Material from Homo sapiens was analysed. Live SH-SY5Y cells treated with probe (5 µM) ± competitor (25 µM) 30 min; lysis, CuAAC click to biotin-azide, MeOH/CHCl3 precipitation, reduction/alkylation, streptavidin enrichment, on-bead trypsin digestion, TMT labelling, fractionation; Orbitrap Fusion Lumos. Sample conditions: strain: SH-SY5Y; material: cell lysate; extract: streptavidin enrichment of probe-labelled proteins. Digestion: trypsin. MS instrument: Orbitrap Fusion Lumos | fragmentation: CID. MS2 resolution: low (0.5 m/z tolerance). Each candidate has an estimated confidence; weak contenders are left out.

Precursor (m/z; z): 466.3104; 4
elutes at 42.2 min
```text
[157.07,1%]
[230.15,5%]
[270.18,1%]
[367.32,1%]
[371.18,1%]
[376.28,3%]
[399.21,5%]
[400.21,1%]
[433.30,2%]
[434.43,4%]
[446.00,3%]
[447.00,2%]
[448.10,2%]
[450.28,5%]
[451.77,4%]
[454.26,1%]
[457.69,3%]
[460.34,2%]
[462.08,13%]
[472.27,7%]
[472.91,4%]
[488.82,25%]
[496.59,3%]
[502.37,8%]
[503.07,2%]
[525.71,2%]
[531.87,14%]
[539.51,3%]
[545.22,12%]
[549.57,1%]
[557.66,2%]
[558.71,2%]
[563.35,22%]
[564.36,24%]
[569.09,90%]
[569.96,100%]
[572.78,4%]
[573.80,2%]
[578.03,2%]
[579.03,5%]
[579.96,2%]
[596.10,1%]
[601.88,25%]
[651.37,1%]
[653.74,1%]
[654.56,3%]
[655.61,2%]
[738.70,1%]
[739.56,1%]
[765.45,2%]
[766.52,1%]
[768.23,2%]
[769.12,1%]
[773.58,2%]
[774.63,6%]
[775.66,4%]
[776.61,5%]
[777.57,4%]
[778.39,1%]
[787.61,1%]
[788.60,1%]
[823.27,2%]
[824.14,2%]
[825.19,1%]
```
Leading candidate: RLEYK(tmt)PIK(tmt)K(tmt)
Match confidence: confident, 99%
Modified residues: a TMT 6/10/11-plex tag on K5, a TMT 6/10/11-plex tag on K8 and a TMT 6/10/11-plex tag on K9
Chemical formula: C79[13C]12H155N18[15N]3O19
Monoisotopic mass: 1861.2122 Da
Error: +0.2 ppm
Share of listed intensity explained: 18%
Source protein: Pyruvate carboxylase, mitochondrial (PC, P11498)
Residues: 31-39
Protein's organism: Homo sapiens
Observed mass: 1861.212 Da
Order not fixed by the main ion series: R1-L2, Y4-K5, P6-K8
Peak identities: {"y1+": 376.28, "b3+": 399.21, "b3+ isotope": 400.21, "b5++": 460.34, "p-H2O++++": 462.08, "y4++": 472.27, "y6+++": 488.82, "y7+++": 531.87, "b4-NH3+": 545.22}